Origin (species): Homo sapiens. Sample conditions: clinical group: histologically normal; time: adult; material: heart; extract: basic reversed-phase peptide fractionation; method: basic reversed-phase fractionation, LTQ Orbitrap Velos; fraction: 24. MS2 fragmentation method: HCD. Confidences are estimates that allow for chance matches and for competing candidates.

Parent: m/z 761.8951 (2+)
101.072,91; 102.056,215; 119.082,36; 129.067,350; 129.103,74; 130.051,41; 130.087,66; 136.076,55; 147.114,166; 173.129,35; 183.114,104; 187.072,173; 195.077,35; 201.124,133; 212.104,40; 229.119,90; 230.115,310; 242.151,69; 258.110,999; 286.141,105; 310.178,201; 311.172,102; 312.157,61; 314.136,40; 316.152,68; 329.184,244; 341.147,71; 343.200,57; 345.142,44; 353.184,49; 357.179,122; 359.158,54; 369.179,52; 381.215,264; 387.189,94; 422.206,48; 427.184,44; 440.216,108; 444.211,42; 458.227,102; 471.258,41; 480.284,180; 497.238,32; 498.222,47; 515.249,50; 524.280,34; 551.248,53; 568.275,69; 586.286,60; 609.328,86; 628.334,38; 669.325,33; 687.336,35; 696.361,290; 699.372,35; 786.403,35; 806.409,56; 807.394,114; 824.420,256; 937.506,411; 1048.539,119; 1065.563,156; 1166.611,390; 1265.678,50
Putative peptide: AGEVTQLQSEVAYK - very strong
Error: +5.4 ppm
Intensity explained: 87%
Protein match: Nebulette (NEBL, O76041)
Position in protein: 114-127
Organism: Homo sapiens
Peak identities:
101.072	a2
102.056	Imm-E
129.067	b2
129.103	y1-H2O
130.087	y1-NH3
136.076	Imm-Y
147.114	y1
173.129	internal-VT-CO
183.114	internal-VT-H2O
187.072	internal-GE
201.124	internal-VT
229.119	internal-EV
230.115	a3
242.151	internal-QL
258.110	b3
286.141	internal-GEV
310.178	y2
316.152	internal-SEV
329.184	a4
343.200	internal-TQL
345.142	internal-QSE
357.179	b4
381.215	y3
387.189	internal-GEVT
440.216	b5-H2O
444.211	internal-QSEV
458.227	b5
471.258	internal-TQLQ
480.284	y4
524.280	y9-H2O²⁺
568.275	b6-H2O
586.286	b6
609.328	y5
696.361	y6
699.372	b7
806.409	y7-H2O
807.394	y7-NH3
824.420	y7
937.506	y8
1048.539	y9-NH3
1065.563	y9
1166.611	y10
1265.678	y11